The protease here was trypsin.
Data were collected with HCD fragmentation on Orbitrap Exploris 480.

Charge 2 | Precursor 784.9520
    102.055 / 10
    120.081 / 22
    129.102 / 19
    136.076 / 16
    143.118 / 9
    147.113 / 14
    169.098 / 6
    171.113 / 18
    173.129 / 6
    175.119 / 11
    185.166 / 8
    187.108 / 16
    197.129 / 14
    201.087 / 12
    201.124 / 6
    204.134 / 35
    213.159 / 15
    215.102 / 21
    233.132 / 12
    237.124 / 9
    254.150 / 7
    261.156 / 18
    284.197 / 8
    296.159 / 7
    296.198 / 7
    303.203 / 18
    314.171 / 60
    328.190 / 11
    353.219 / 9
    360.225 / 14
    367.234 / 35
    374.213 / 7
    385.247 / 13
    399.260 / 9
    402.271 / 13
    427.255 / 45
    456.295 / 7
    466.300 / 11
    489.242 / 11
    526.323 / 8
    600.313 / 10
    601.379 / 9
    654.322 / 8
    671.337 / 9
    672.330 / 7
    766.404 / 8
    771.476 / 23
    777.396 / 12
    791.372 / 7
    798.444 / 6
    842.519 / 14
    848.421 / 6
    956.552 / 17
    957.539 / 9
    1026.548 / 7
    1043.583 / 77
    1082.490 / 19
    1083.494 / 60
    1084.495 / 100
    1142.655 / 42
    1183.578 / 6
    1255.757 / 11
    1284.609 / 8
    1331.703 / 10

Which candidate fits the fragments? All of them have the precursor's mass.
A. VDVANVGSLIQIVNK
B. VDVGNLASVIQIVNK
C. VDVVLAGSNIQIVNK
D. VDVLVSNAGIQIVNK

Option D: VDVLVSNAGIQIVNK. Matches (b and y ions) = 6 for A, 6 for B, 8 for C and 14 for D.

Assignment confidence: secure, 99%
Explained peaks: 129.102 [y1-18], 147.113 [y1], 187.108 [a2], 215.102 [b2], 261.156 [y2], 296.159 [b3-18], 314.171 [b3], 328.190 [internal-DVL], 360.225 [y3], 399.260 [a4], 427.255 [b4], 526.323 [b5], 771.476 [y7], 798.444 [b8], 842.519 [y8], 956.552 [y9], 1026.548 [y10-17], 1043.583 [y10], 1142.655 [y11], 1255.757 [y12]